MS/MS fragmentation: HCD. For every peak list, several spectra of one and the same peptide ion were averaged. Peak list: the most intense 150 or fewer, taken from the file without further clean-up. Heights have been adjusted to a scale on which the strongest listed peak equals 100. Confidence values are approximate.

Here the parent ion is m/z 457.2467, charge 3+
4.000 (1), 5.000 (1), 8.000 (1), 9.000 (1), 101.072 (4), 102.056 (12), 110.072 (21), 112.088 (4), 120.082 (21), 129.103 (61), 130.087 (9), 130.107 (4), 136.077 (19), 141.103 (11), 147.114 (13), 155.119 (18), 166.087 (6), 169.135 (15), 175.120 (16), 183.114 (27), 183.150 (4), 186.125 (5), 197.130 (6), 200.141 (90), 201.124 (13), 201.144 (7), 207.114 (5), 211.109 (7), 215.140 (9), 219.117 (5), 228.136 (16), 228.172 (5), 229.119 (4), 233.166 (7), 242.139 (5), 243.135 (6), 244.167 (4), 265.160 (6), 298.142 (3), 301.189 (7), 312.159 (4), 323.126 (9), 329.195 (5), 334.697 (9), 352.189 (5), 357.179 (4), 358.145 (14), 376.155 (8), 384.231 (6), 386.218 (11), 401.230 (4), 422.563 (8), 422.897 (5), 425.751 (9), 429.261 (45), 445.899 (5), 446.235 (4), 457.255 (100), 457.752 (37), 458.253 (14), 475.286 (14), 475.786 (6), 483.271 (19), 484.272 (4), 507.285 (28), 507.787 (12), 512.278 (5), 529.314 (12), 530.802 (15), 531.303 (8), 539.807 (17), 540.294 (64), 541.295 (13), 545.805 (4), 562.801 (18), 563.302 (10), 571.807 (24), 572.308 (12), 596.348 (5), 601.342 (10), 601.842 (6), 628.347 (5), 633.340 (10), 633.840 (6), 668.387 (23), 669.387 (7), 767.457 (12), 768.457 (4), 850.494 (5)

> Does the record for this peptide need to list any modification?
Yes, report oxidation on M5.

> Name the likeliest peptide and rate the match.
  NLEVM[Oxidation]VKGPGPGR (confidence 99%)

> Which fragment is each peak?
Imm-E at 102.056, Imm-R-NH3 at 112.088, y1 at 175.120, int(KG) at 186.125, a2 at 200.141, int(EV-CO) at 201.124, a2 isotope at 201.144, b2-NH3 at 211.109, int(LE-CO) at 215.140, b2 at 228.136, int(VK) at 228.172, int(EV) at 229.119, y5++ at 242.139, int(LE) at 243.135, y3 at 329.195, y7++ at 334.697, b3 at 357.179, int(EVM[Oxidation]-H2O) at 358.145, int(EVM[Oxidation]) at 376.155, y8++ at 384.231, y4 at 386.218, precursor+++ at 457.255, y10-CH4SO++ at 475.286, y10-CH4SO++ isotope at 475.786, y5 at 483.271, y5 isotope at 484.272, y10++ at 507.285, y10++ isotope at 507.787, y11-CH4SO++ at 539.807, y6 at 540.294, y6 isotope at 541.295, y11-H2O++ at 562.801, y11-H2O++ isotope at 563.302, y11++ at 571.807, y11++ isotope at 572.308, y12-CH4SO++ at 596.348, y12++ at 628.347, y7 at 668.387, y7 isotope at 669.387, y8 at 767.457, y8 isotope at 768.457, y9-CH4SO at 850.494

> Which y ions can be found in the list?
y1, y3, y4, y5, y6, y7, y8, y10, y11 and y12.

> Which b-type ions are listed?
b2 and b3.

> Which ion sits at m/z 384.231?
The ion observed at m/z 384.231 is y8++. It represents the last 8 residues (VKGPGPGR), charge 2+.

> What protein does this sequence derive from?
Small ribosomal subunit protein uS11 (rpsK, P0A7R9), residues 81 to 93.